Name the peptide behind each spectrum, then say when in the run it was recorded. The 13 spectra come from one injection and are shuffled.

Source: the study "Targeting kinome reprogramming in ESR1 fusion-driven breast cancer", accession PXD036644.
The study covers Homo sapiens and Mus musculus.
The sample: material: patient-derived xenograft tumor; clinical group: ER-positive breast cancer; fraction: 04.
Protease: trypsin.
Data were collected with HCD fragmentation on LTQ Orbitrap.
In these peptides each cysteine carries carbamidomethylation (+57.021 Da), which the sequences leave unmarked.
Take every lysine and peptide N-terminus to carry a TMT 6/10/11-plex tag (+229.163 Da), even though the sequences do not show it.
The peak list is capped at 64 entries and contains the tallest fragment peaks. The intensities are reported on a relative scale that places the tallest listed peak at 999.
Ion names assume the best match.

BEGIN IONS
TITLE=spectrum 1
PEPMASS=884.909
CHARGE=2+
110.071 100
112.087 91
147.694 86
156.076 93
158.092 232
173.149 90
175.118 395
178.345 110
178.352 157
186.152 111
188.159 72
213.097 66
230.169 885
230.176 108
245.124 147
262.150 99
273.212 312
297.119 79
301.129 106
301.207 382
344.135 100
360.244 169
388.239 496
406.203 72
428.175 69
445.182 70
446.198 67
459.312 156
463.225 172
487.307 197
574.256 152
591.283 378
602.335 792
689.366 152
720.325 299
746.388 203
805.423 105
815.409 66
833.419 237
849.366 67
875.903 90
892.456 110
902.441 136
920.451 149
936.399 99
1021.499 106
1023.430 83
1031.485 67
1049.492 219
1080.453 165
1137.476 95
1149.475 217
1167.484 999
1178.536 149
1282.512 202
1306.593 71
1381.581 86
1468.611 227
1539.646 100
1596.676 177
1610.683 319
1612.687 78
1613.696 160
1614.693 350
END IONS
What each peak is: 175.118 y1 +R, 262.150 y2 +S, 406.203 y4 +GS, 463.225 y5 +G, 591.283 y6 +Q, 720.325 y7 +E, 849.366 y8 +E, 936.399 y9 +S, 1023.430 y10 +S, 1080.453 y11 +G, 1167.484 y12 +S, 1282.512 y13 +D, 1381.581 y14 +V, 1468.611 y15 +S, 301.207 b1 +A, 388.239 b2 +S, 487.307 b3 +V, 602.335 b4 +D, 689.366 b5 +S, 746.388 b6 +G, 833.419 b7 +S, 920.451 b8 +S, 1049.492 b9 +E, 1178.536 b10 +E, 1306.593 b11 +Q, 158.092 y1-NH3, 245.124 y2-NH3, 446.198 y5-NH3, 574.256 y6-NH3, 1149.475 y12-H2O, 815.409 b7-H2O, 902.441 b8-H2O, 1031.485 b9-H2O, 273.212 a1, 360.244 a2, 459.312 a3, 805.423 a7, 892.456 a8, 1021.499 a9, 875.903 precursor-H2O²⁺, 112.087 imm R-NH3, 230.169 cleaved tag
Sequences that fit:
* ASVDSGSSEEQGGSSR, 99%
Retention time: 24.1 min

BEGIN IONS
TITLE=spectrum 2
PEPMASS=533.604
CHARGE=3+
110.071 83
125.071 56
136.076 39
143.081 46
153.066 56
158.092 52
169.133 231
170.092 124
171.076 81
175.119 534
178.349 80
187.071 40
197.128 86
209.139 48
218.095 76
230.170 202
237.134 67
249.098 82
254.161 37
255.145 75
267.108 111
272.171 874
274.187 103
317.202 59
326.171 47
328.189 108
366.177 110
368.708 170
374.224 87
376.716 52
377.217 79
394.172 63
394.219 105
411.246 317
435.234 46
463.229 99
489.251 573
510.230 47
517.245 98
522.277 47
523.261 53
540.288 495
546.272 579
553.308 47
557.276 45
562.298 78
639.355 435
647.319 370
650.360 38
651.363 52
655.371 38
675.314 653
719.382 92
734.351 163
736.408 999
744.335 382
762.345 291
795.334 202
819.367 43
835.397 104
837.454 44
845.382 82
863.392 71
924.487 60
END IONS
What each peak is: 175.119 y1 +R, 274.187 y2 +V, 411.246 y3 +H, 540.288 y4 +E, 639.355 y5 +V, 736.408 y6 +P, 368.708 y6²⁺, 837.454 y7 +T, 924.487 y8 +S, 317.202 b1 +S, 374.224 b2 +G, 489.251 b3 +D, 546.272 b4 +G, 675.314 b5 +E, 762.345 b6 +S, 863.392 b7 +T, 158.092 y1-NH3, 394.219 y3-NH3, 522.277 y4-H2O, 523.261 y4-NH3, 719.382 y6-NH3, 744.335 b6-H2O, 845.382 b7-H2O, 647.319 a5, 734.351 a6, 835.397 a7, 169.133 int(PV-CO), 187.071 int(GE), 197.128 int(PV), 209.139 int(HV-CO), 237.134 int(HV), 249.098 int(EH-H2O), 267.108 int(EH), 326.171 int(PVE), 366.177 int(VEH), 463.229 int(PVEH), 562.298 int(PVEHV), 110.071 imm H, 230.170 cleaved tag
Sequences that fit:
* SGDGESTPVEHVR, 99%
Retention time: 26.7 min

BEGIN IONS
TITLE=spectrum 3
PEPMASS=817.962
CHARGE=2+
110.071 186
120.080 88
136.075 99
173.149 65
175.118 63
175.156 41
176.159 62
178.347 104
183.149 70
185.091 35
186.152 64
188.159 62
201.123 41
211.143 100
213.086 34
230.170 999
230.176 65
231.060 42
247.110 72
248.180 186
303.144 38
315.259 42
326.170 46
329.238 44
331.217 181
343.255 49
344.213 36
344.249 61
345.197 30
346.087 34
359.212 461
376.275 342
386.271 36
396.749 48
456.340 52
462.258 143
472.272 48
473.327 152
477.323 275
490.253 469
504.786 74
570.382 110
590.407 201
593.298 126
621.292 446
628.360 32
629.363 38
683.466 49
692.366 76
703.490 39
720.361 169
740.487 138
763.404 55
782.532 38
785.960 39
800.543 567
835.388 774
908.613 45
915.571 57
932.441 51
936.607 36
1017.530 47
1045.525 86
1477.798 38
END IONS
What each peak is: 376.275 y1 +K, 477.323 y2 +T, 590.407 y3 +L, 703.490 y4 +L, 800.543 y5 +P, 915.571 y6 +D, 359.212 b1 +E, 490.253 b2 +M, 621.292 b3 +M, 720.361 b4 +V, 835.388 b5 +D, 932.441 b6 +P, 1045.525 b7 +L, 782.532 y5-H2O, 331.217 a1, 462.258 a2, 593.298 a3, 692.366 a4, 1017.530 a7, 183.149 int(PL-CO), 185.091 int(DP-CO), 211.143 int(PL), 213.086 int(DP), 326.170 int(DPL), 230.170 cleaved tag
Sequences that fit:
* EMMVDPLLTK, 99%
Retention time: 82.6 min

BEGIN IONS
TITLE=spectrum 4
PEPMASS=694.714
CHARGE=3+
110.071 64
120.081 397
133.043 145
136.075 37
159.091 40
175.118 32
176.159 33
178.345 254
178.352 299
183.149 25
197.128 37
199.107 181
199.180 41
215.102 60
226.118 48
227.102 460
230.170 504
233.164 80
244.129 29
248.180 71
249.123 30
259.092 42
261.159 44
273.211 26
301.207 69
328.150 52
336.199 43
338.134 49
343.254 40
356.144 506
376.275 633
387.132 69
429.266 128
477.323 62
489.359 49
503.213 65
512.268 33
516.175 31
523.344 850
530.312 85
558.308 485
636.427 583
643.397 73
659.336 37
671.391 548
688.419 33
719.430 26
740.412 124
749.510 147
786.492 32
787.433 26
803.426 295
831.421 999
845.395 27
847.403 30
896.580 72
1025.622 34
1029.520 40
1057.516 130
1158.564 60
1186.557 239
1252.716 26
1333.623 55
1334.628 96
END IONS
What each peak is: 376.275 y1 +K, 523.344 y2 +F, 636.427 y3 +L, 749.510 y4 +I, 896.580 y5 +F, 1025.622 y6 +E, 301.207 b1 +A, 429.266 b2 +Q, 558.308 b3 +E, 671.391 b4 +L, 831.421 b5 +C, 1057.516 b7 +PE, 1186.557 b8 +E, 1333.623 b9 +F, 273.211 a1, 530.312 a3, 643.397 a4, 803.426 a5, 1029.520 a7, 1158.564 a8, 199.107 int(PE-CO), 227.102 int(PE), 233.164 int(FI-CO), 259.092 int(EE), 261.159 int(FI), 338.134 int(PEE-H2O), 356.144 int(PEE), 387.132 int(CPE), 503.213 int(PEEF), 516.175 int(CPEE), 120.081 imm F, 133.043 imm C(cam), 230.170 cleaved tag
Sequences that fit:
* AQELCPEEFILFK, 99%
Retention time: 99.0 min

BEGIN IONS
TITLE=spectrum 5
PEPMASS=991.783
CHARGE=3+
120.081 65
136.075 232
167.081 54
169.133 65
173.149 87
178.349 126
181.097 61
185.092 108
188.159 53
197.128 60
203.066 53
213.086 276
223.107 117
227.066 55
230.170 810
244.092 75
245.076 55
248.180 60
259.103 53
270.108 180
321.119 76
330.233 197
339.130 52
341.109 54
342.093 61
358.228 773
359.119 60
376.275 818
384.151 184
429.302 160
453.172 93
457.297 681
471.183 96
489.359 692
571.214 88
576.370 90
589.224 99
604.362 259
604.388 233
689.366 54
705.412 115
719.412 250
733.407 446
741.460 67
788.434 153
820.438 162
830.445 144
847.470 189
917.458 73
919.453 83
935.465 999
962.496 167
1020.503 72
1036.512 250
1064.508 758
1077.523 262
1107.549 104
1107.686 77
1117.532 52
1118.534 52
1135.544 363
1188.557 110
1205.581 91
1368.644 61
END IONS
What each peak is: 376.275 y1 +K, 489.359 y2 +L, 604.388 y3 +D, 719.412 y4 +D, 847.470 y5 +Q, 962.496 y6 +D, 1077.523 y7 +D, 1205.581 y8 +Q, 1368.644 y9 +Y, 358.228 b1 +Q, 457.297 b2 +V, 604.362 b3 +F, 733.407 b4 +E, 820.438 b5 +S, 935.465 b6 +D, 1064.508 b7 +E, 1135.544 b8 +A, 830.445 y5-NH3, 1188.557 y8-NH3, 917.458 b6-H2O, 1117.532 b8-H2O, 330.233 a1, 429.302 a2, 576.370 a3, 705.412 a4, 1036.512 a7, 1107.549 a8, 185.092 int(PD-CO), 203.066 int(SD), 213.086 int(PD), 227.066 int(DE-H2O), 244.092 int(QD), 245.076 int(DE), 259.103 int(GNS), 270.108 int(PDG), 359.119 int(QDD), 384.151 int(PDGN), 471.183 int(PDGNS), 120.081 imm F, 136.075 imm Y, 230.170 cleaved tag, 1118.534 b8-H2O+i
Sequences that fit:
* QVFESDEAPDGNSYQDDQDDLK, 90%
Retention time: 59.4 min

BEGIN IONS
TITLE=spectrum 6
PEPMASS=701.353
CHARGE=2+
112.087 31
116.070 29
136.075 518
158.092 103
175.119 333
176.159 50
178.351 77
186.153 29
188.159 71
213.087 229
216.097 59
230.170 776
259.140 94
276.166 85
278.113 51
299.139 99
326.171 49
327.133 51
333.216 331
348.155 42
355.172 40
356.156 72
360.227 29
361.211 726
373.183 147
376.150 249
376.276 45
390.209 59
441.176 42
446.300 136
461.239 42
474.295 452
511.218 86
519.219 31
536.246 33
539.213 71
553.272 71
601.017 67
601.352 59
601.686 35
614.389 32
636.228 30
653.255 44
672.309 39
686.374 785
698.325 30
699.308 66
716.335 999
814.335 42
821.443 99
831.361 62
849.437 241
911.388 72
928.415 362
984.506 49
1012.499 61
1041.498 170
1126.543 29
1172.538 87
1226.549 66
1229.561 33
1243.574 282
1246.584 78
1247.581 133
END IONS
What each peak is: 175.119 y1 +R, 276.166 y2 +T, 390.209 y3 +N, 553.272 y4 +Y, 716.335 y5 +Y, 831.361 y6 +D, 928.415 y7 +P, 1041.498 y8 +L, 361.211 b1 +M, 474.295 b2 +L, 686.374 b4 +PD, 849.437 b5 +Y, 1012.499 b6 +Y, 1126.543 b7 +N, 158.092 y1-NH3, 259.140 y2-NH3, 373.183 y3-NH3, 536.246 y4-NH3, 698.325 y5-H2O, 699.308 y5-NH3, 814.335 y6-NH3, 911.388 y7-NH3, 333.216 a1, 446.300 a2, 821.443 a5, 984.506 a6, 213.087 int(PD), 216.097 int(NT), 278.113 int(YN), 299.139 int(YY-CO), 326.171 int(LPD), 327.133 int(YY), 376.150 int(PDY), 441.176 int(YYN), 539.213 int(PDYY), 653.255 int(PDYYN), 112.087 imm R-NH3, 136.075 imm Y, 230.170 cleaved tag
Sequences that fit:
* MLPDYYNTR, 99%
Retention time: 54.6 min

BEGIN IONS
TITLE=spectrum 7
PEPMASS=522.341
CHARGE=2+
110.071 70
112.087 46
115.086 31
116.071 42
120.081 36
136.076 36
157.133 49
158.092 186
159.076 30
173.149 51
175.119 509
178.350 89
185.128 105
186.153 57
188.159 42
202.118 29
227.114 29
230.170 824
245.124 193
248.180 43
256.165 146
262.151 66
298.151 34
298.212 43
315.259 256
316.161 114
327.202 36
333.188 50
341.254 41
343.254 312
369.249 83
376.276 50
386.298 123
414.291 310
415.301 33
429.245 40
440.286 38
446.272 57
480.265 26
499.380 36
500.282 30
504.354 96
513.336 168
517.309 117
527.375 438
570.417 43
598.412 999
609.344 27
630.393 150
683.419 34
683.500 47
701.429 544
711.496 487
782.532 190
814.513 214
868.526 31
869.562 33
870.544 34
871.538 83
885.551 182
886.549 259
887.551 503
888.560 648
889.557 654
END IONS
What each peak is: 175.119 y1 +R, 262.151 y2 +S, 333.188 y3 +A, 446.272 y4 +L, 517.309 y5 +A, 630.393 y6 +L, 701.429 y7 +A, 343.254 b1 +I, 414.291 b2 +A, 527.375 b3 +L, 598.412 b4 +A, 711.496 b5 +L, 782.532 b6 +A, 869.562 b7 +S, 158.092 y1-NH3, 245.124 y2-NH3, 316.161 y3-NH3, 429.245 y4-NH3, 500.282 y5-NH3, 683.419 y7-H2O, 315.259 a1, 386.298 a2, 499.380 a3, 570.417 a4, 683.500 a5, 513.336 precursor-H2O²⁺, 157.133 int(AL-CO), 159.076 int(AS), 185.128 int(AL), 256.165 int(ALA), 298.212 int(LAL), 369.249 int(ALAL), 112.087 imm R-NH3, 230.170 cleaved tag
Sequences that fit:
* IALALASR, 99%
Retention time: 62.7 min

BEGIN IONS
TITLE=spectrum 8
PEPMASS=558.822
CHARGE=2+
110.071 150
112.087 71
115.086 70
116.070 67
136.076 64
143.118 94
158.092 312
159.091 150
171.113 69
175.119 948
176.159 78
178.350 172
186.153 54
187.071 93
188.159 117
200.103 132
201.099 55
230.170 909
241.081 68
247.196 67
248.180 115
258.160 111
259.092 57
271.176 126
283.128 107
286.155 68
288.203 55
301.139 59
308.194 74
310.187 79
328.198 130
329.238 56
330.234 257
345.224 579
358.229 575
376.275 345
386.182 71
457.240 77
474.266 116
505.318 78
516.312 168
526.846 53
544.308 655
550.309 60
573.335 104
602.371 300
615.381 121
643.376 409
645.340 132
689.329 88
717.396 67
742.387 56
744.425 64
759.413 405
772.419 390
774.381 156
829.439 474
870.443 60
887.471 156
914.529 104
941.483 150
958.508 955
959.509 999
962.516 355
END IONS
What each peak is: 175.119 y1 +R, 288.203 y2 +L, 345.224 y3 +G, 474.266 y4 +E, 573.335 y5 +V, 759.413 y6 +W, 358.229 b1 +Q, 544.308 b2 +W, 643.376 b3 +V, 772.419 b4 +E, 829.439 b5 +G, 158.092 y1-NH3, 271.176 y2-NH3, 328.198 y3-NH3, 457.240 y4-NH3, 742.387 y6-NH3, 330.234 a1, 516.312 a2, 615.381 a3, 744.425 a4, 550.309 precursor-NH3²⁺, 143.118 int(GL-CO), 171.113 int(GL), 187.071 int(EG), 258.160 int(WV-CO), 286.155 int(WV), 112.087 imm R-NH3, 159.091 imm W, 230.170 cleaved tag
Sequences that fit:
* QWVEGLR, 99%
Retention time: 52.3 min

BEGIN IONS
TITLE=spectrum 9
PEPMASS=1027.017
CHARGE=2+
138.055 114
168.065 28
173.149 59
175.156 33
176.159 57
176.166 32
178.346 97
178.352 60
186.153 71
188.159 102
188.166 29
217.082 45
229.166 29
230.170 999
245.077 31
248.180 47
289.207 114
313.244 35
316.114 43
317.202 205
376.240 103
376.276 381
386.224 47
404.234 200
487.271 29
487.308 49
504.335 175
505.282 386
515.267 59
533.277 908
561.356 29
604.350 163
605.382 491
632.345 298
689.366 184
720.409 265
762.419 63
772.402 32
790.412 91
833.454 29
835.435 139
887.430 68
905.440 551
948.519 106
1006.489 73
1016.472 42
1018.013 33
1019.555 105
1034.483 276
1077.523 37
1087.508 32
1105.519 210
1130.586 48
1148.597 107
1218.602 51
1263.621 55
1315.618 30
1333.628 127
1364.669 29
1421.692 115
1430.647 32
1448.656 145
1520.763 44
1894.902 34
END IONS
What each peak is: 376.276 y1 +K, 504.335 y2 +Q, 605.382 y3 +T, 720.409 y4 +D, 835.435 y5 +D, 948.519 y6 +L, 1019.555 y7 +A, 1148.597 y8 +E, 1263.621 y9 +D, 1364.669 y10 +T, 1421.692 y11 +G, 1520.763 y12 +V, 317.202 b1 +S, 404.234 b2 +S, 533.277 b3 +E, 632.345 b4 +V, 689.366 b5 +G, 790.412 b6 +T, 905.440 b7 +D, 1034.483 b8 +E, 1105.519 b9 +A, 1218.602 b10 +L, 1333.628 b11 +D, 1448.656 b12 +D, 487.308 y2-NH3, 1130.586 y8-H2O, 386.224 b2-H2O, 515.267 b3-H2O, 772.402 b6-H2O, 887.430 b7-H2O, 1016.472 b8-H2O, 1087.508 b9-H2O, 1315.618 b11-H2O, 1430.647 b12-H2O, 289.207 a1, 376.240 a2, 505.282 a3, 604.350 a4, 762.419 a6, 1006.489 a8, 1077.523 a9, 1018.013 precursor-H2O²⁺, 217.082 int(SE), 245.077 int(DE), 316.114 int(DEA), 230.170 cleaved tag
Sequences that fit:
* SSEVGTDEALDDTQK, 99%
Retention time: 43.7 min

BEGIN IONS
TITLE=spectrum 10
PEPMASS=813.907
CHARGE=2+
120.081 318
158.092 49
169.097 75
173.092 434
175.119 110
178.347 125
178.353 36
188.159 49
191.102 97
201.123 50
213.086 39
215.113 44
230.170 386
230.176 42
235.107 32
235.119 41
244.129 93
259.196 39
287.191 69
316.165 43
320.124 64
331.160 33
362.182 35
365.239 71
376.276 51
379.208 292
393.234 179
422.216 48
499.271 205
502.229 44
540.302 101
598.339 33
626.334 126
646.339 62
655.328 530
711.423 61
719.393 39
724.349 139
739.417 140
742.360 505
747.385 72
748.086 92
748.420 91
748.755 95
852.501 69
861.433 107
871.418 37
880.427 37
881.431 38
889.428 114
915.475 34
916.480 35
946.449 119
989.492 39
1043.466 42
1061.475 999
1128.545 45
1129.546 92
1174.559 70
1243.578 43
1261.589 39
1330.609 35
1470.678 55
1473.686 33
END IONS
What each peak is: 175.119 y1 +R, 379.208 y3 +FG, 880.427 y8, 1128.545 y10 +FT, 1243.578 y11 +D, 287.191 b1 +G, 499.271 b3 +PD, 646.339 b4 +F, 747.385 b5 +T, 915.475 b7 +PA, 158.092 y1-NH3, 215.113 y2-NH3, 362.182 y3-NH3, 259.196 a1, 719.393 a5, 120.081 imm F, 230.170 cleaved tag, 881.431 y8+i, 916.480 b7+i
Sequences that fit:
* GPDFTPAFADFGR, 99%
Retention time: 79.3 min

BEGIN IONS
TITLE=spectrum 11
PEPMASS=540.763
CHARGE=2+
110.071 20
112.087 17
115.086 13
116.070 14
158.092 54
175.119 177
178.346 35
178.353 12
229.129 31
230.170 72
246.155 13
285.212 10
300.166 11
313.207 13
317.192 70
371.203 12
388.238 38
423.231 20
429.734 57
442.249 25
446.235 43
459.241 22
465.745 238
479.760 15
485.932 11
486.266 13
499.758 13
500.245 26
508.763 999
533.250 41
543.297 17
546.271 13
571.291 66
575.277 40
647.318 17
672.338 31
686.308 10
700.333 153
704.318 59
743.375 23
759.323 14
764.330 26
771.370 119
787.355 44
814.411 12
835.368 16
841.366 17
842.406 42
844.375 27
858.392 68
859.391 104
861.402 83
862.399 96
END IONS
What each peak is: 175.119 y1 +R, 246.155 y2 +A, 317.192 y3 +A, 446.235 y4 +E, 575.277 y5 +E, 704.318 y6 +E, 764.330 b4, 835.368 b5 +A, 158.092 y1-NH3, 229.129 y2-NH3, 300.166 y3-NH3, 686.308 y6-H2O, 442.249 b2-CH4SO, 571.291 b3-CH4SO, 700.333 b4-CH4SO, 771.370 b5-CH4SO, 842.406 b6-CH4SO, 508.763 precursor-CH4SO²⁺, 112.087 imm R-NH3, 230.170 cleaved tag
Sequences that fit:
* M[+15.9949]EEEAAR, 99%
Retention time: 20.8 min

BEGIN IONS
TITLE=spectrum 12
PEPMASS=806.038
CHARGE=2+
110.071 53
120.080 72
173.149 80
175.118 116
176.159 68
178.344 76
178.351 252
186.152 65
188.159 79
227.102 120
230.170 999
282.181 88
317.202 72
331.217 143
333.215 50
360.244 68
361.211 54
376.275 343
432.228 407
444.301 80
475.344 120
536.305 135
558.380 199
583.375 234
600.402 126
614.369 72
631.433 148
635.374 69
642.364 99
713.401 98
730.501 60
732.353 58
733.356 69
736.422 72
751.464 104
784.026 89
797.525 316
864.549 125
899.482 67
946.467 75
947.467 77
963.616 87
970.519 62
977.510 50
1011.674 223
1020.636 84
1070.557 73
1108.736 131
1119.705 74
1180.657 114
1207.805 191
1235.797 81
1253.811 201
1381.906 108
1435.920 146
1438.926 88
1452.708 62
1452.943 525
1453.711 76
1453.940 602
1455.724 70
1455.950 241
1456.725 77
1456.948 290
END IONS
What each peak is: 376.275 y1 +K, 475.344 y2 +V, 631.433 y4 +GV, 730.501 y5 +V, 1011.674 y8 +PAL, 331.217 b1 +T, 444.301 b2 +L, 600.402 b3 +R, 1235.797 b10, 583.375 b3-NH3, 751.464 b5-NH3, 864.549 b6-NH3, 963.616 b7-NH3, 1020.636 b8-NH3, 1119.705 b9-NH3, 1207.805 a10, 797.525 precursor-NH3²⁺, 282.181 int(PAL), 230.170 cleaved tag
Sequences that fit:
* TLRPALVGVVK, 99%
Looks chimeric with: SDPLAYTVCK, charge 2, m/z 806.44; its peaks: 432.228 b2, 536.305 y2, 635.374 y3, 642.364 b4, 713.401 b5, 736.422 y4, 899.482 y5, 970.519 y6, 977.510 b7, 1180.657 y8
Retention time: 61.8 min

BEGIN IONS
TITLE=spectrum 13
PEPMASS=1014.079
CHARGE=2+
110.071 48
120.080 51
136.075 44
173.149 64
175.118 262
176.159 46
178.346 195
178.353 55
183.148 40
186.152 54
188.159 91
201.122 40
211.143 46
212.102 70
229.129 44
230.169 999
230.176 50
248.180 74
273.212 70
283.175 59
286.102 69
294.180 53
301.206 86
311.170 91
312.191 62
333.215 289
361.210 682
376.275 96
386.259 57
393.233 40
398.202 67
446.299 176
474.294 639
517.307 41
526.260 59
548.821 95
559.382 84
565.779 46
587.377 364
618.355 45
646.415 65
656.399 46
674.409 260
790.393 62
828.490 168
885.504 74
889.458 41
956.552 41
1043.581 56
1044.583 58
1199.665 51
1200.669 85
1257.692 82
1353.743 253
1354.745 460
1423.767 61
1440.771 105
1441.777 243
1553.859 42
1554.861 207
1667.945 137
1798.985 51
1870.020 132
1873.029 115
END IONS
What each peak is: 175.118 y1 +R, 517.307 y5, 618.355 y6 +T, 956.552 y9 +QPL, 1043.581 y10 +S, 1353.743 y14, 1440.771 y15 +S, 1553.859 y16 +L, 361.210 b1 +M, 474.294 b2 +L, 587.377 b3 +L, 674.409 b4 +S, 828.490 b6 +PG, 885.504 b7 +G, 1199.665 b10 +VSQ, 229.129 y2-NH3, 656.399 b4-H2O, 333.215 a1, 446.299 a2, 559.382 a3, 646.415 a4, 183.148 int(PL-CO), 201.122 int(LS), 211.143 int(PL), 212.102 int(PGG), 294.180 int(PLT-H2O), 311.170 int(PGGV), 312.191 int(PLT), 398.202 int(PGGVS), 526.260 int(PGGVSQ), 230.169 cleaved tag, 1044.583 y10+i
Sequences that fit:
* MLLSPGGVSQPLTASLAR, 99%
Retention time: 86.7 min